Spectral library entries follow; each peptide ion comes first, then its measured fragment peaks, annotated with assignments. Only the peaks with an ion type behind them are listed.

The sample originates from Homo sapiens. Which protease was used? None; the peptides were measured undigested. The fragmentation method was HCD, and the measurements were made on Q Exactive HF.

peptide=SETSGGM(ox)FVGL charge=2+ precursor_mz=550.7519
    86.097;59 <immonium L/I>
    104.053;3 <immonium M>
    120.081;48 <immonium F>
    129.102;11 <int. VG-CO>
    132.102;65 <y1>
    157.097;5 <int. VG>
    171.113;9 <y2-H2O>
    189.087;34 <a2>
    189.124;100 <y2>
    217.082;41 <b2>
    219.149;12 <int. FV-CO>
    247.144;7 <int. FV>
    262.085;7 <int. GGM(ox)>
    267.116;3 <int. M(ox)F-CO>
    288.192;6 <y3>
    295.111;3 <int. M(ox)F>
    300.119;4 <b3-H2O>
    318.130;6 <b3>
    349.118;7 <int. SGGM(ox)>
    352.133;3 <int. GM(ox)F>
    387.150;3 <b4-H2O>
    394.180;3 <int. M(ox)FV>
    409.154;3 <int. GGM(ox)F>
    501.193;5 <b6-H2O>
    519.207;5 <b6>
    648.229;14 <b7-H2O>
    666.240;10 <b7>
    749.307;4 <b8-CH4SO>
    785.312;3 <a8>
    795.300;9 <b8-H2O>
    813.308;3 <b8>
Match probability: 99%

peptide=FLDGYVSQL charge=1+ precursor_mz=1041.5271
    72.081;31 <immonium V>
    86.097;32 <immonium L/I>
    101.071;18 <immonium Q>
    120.081;50 <immonium F>
    136.076;34 <immonium Y>
    233.165;32 <a2>
    242.150;16 <y2-H2O>
    260.161;18 <y2>
    261.160;19 <b2>
    286.140;10 <int. LDG>
    320.161;23 <int. GYV>
    336.119;100 <int. DGY>
    347.193;24 <y3>
    376.186;33 <b3>
    407.194;8 <int. GYVS>
    433.208;19 <b4>
    435.188;47 <int. DGYV>
    446.260;8 <y4>
    449.204;10 <int. LDGY>
    568.278;64 <a5>
    596.271;30 <b5>
Match probability: 99%

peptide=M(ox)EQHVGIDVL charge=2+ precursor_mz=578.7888
    84.045;14 <immonium E-H2O>
    86.097;100 <immonium L/I>
    88.040;4 <immonium D>
    101.072;5 <immonium Q>
    102.056;7 <immonium E>
    110.072;29 <immonium H>
    132.102;58 <y1>
    213.088;4 <b2-CH4SO>
    231.171;13 <y2>
    286.140;4 <int. GID>
    385.209;5 <int. VGID>
    463.706;27 <b8++>
    542.203;10 <b4>
    613.276;4 <a5>
    641.272;13 <b5>
    698.292;7 <b6>
    811.373;7 <b7>
    862.406;9 <b8-CH4SO>
    926.405;42 <b8>
    1025.473;4 <b9>
Match probability: 99%

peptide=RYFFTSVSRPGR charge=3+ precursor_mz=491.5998
    112.087;17 <immonium R-NH3>
    120.081;44 <immonium F>
    136.076;12 <immonium Y>
    157.109;16 <y1-H2O>
    175.119;19 <y1>
    312.167;9 <y3-NH3>
    329.194;40 <y3>
    467.241;24 <b3>
    485.594;30 <precursor-H2O+++>
    485.923;100 <precursor-NH3+++>
    503.777;9 <y9++>
    555.301;43 <y5-NH3>
    572.799;11 <b9++>
    577.310;18 <y10++>
    614.309;21 <b4>
    649.835;10 <b11++>
    654.370;11 <y6-NH3>
    658.842;49 <y11++>
    697.346;9 <b5-H2O>
    715.359;9 <b5>
    741.403;12 <y7-NH3>
    784.379;9 <b6-H2O>
    802.388;19 <b6>
    901.457;4 <b7>
Match probability: 99%

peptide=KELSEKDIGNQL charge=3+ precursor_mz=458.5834
    101.071;37 <immonium Q>
    101.108;9 <a1>
    102.055;21 <immonium E>
    132.102;100 <y1>
    240.135;39 <b2-H2O>
    241.118;14 <b2-NH3>
    242.150;14 <y2-H2O>
    243.134;37 <y2-NH3>
    258.145;15 <b2>
    353.218;10 <b3-H2O>
    371.229;25 <b3>
    406.711;8 <b7-H2O++>
    415.717;19 <b7++>
    440.251;10 <b4-H2O>
    472.259;28 <b8++>
    500.770;12 <b9++>
    502.252;9 <y9++>
    549.278;12 <b10-NH3++>
    557.792;15 <b10++>
    587.304;15 <b5>
    613.307;49 <b11-NH3++>
    621.820;11 <b11++>
    830.428;9 <b7>
Match probability: 99%

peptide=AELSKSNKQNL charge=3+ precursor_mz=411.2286
    86.097;95 <immonium L/I>
    101.072;7 <immonium Q>
    102.055;50 <immonium E>
    132.102;15 <y1>
    173.092;100 <a2>
    201.087;52 <b2>
    229.118;10 <y2-NH3>
    246.145;8 <y2>
    416.238;9 <y7++>
    450.749;6 <y8-H2O++>
    451.241;14 <y8-NH3++>
    459.755;17 <y8++>
    502.300;6 <y4>
    507.784;6 <y9-NH3++>
    516.297;14 <y9++>
    571.813;8 <y10-H2O++>
    703.373;14 <y6>
    831.468;6 <y7>
    901.477;6 <y8-NH3>
Match probability: 99%